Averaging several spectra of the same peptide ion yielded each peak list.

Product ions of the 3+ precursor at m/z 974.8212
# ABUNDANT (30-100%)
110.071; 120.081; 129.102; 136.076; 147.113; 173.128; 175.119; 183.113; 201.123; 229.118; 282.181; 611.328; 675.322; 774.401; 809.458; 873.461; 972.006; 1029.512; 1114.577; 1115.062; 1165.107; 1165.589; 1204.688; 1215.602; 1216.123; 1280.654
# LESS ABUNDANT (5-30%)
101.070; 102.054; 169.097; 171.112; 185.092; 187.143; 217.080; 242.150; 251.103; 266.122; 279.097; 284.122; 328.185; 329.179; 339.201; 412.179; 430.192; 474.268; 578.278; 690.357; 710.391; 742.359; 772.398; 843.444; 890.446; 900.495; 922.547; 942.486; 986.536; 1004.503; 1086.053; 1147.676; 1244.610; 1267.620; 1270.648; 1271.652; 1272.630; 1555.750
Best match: VTVETTGIDSEITSQAGPQLVVPAM(ox)NAR, carrying a sodium ion in place of a proton (+21.982 Da) at an undetermined site (prob. 90%)
Organism: Escherichia coli
Interpreted peaks: immonium Q 101.07, immonium E 102.05, a2 173.13, y1 175.12, b2-H2O 183.11, b2 201.12, b3-H2O 282.18, int(PQL) 339.20, y5 578.28, y6-CH4SO 611.33, y6 675.32, y7-CH4SO 710.39, y7 774.40, y8-CH4SO 809.46, y8 873.46, y9-CH4SO 922.55, y9 986.54, y10 1114.58, y12-CH4SO 1204.69, b12 1267.62

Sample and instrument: Organism of origin: Escherichia coli. Fragmented using HCD.